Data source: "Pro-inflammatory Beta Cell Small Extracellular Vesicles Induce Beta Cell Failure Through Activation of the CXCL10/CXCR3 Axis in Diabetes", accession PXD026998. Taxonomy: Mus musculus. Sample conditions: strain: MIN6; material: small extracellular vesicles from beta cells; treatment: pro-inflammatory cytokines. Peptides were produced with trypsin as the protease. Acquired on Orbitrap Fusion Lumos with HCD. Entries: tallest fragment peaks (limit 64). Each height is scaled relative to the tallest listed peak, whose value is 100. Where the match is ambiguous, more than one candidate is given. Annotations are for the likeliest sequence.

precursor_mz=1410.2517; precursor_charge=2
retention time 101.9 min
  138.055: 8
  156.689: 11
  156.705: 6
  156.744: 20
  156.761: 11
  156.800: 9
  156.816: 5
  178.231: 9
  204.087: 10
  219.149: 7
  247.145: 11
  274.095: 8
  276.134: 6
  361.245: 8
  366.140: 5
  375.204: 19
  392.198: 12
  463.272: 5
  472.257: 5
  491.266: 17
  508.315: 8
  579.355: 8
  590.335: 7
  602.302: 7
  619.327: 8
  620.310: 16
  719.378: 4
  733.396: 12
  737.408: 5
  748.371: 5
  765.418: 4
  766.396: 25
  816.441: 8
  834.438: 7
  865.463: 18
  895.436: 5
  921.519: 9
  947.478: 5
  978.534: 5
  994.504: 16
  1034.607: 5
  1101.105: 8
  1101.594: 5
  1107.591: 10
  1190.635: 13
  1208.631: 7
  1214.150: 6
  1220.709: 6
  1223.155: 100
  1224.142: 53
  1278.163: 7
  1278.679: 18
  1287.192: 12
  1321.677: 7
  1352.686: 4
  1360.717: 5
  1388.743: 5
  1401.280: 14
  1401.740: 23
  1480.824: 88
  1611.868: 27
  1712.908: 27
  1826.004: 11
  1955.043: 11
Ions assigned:
- 361.245: y3 +TLK
- 508.315: y4 +F
- 579.355: y5 +A
- 765.418: y7 +GE
- 921.519: y8 +R
- 1034.607: y9 +I
- 1220.709: y11 +SV
- 1480.824: y13 +PY
- 1611.868: y14 +M
- 1712.908: y15 +T
- 1826.004: y16 +L
- 1955.043: y17 +E
- 1101.105: y19 2+ +FV
- 1223.155: y21 2+ +PF
- 1287.192: y22 2+ +Q
- 1360.717: y23 2+ +F
- 247.145: b2 +VF
- 375.204: b3 +Q
- 472.257: b4 +P
- 619.327: b5 +F
- 766.396: b6 +F
- 865.463: b7 +V
- 994.504: b8 +E
- 1107.591: b9 +L
- 1208.631: b10 +T
- 1214.150: y21-H2O 2+
- 1278.163: y22-H2O 2+
- 1278.679: y22-NH3 2+
- 602.302: b5-NH3
- 1190.635: b10-H2O
- 1321.677: b11-H2O
- 219.149: a2
- 1401.740: p-NH3 2+
- 276.134: internal-FQ
- 392.198: internal-PFF
- 491.266: internal-PFFV
- 620.310: internal-PFFVE
- 733.396: internal-PFFVEL
First choice: VFQPFFVELTMPYSVIRGEAFTLK (secure)
Theoretical neutral mass: 2818.4768 Da | Error: +4.3 ppm | Bonds covered: 18 of 23 | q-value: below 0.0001 | From protein: Alpha-2-macroglobulin (A2M, Q7SIH1) | Order not fixed by the main ion series: P12-Y13, S14-V15, G18-E19, T22-K24